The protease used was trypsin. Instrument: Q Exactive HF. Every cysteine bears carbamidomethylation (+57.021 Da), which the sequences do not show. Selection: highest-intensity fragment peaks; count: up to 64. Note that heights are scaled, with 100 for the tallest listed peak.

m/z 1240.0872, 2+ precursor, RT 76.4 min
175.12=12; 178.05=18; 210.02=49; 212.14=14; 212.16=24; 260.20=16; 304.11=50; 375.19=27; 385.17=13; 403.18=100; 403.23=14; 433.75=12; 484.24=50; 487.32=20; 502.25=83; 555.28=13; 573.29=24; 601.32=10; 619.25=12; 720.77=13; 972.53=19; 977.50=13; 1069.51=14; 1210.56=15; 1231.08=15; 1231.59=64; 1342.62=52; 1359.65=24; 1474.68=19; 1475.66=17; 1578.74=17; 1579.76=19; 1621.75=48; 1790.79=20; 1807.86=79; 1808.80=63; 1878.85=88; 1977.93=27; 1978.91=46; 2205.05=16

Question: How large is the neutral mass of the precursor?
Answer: 2478.160 Da, calculated as (m/z − 1.00728) × 2.

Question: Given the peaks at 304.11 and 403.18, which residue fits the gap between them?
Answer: Subtraction gives 99.07, which matches the residue mass of valine (V) (99.07).

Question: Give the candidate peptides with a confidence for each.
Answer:
1. TSDVVVAGEFDQGSDEENIQVLK (0.90)

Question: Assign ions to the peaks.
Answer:
- 260.20: y_2
- 304.11: b_3
- 375.19: a_4
- 385.17: b_4-H2O
- 403.18: b_4
- 484.24: b_5-H2O
- 487.32: y_4
- 502.25: b_5
- 601.32: b_6
- 972.53: y_8
- 1231.08: parent-H2O²⁺
- 1231.59: y_11
- 1342.62: y_12-NH3
- 1359.65: y_12
- 1474.68: y_13
- 1621.75: y_14
- 1790.79: y_16-NH3
- 1807.86: y_16
- 1878.85: y_17
- 1977.93: y_18

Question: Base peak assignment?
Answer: Ion: b_4. m/z: 403.18. Corresponds to the first 4 residues (TSDV), charge 1+.